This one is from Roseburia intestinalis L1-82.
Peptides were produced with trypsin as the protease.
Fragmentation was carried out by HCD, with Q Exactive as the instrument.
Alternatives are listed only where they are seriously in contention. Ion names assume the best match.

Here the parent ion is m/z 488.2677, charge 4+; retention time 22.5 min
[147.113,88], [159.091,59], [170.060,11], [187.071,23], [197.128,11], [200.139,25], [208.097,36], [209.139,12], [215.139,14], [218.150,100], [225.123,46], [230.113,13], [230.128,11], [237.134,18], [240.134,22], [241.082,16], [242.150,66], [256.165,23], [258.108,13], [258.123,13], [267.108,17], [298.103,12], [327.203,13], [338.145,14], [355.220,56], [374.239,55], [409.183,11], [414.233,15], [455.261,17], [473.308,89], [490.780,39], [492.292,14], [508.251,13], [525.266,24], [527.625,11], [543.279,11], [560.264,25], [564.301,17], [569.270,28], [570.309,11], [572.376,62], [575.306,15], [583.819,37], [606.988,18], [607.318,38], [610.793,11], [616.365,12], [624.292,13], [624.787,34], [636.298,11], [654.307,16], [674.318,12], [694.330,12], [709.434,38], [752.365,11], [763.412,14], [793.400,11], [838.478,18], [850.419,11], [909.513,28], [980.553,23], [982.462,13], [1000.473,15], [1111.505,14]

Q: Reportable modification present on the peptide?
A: No modifications to list.

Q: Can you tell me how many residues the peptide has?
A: The peptide has 18 residues.

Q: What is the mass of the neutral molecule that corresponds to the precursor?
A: That works out to 1949.042 Da: (m/z − 1.00728) × 4.

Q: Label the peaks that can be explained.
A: 147.11 = y1 +K, 218.15 = y2 +A, 374.24 = y4 +GV, 473.31 = y5 +V, 572.38 = y6 +V, 709.43 = y7 +H, 355.22 = y7(2+), 838.48 = y8 +E, 909.51 = y9 +A, 455.26 = y9(2+), 980.55 = y10 +A, 490.78 = y10(2+), 583.82 = y11(2+) +W, 570.31 = y16(3+), 242.15 = b2 +LQ, 200.14 = y2-18, 575.31 = y11-17(2+), 225.12 = b2-17, 187.07 = EG internal, 209.14 = HV-28 internal, 230.11 = QE-28 internal, 230.13 = WA-28 internal, 237.13 = HV internal, 256.17 = VVG internal, 258.11 = QE internal, 258.12 = WA internal, 267.11 = EH internal, 327.20 = VGVA internal, 338.15 = AEH internal, 409.18 = AAEH internal, 414.23 = GEKV internal, 159.09 = imm(W)

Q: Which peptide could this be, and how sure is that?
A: LQEGEKVWAAEHVVGVAK
Estimated probability: 99%

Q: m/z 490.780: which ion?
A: The identity of the m/z 490.780 peak is y10(2+): the last 10 residues (AAEHVVGVAK), charge 2+.

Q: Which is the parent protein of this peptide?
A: Reverse rubrerythrin-1 (rbr3A, C7GAM0), residues 34 to 51.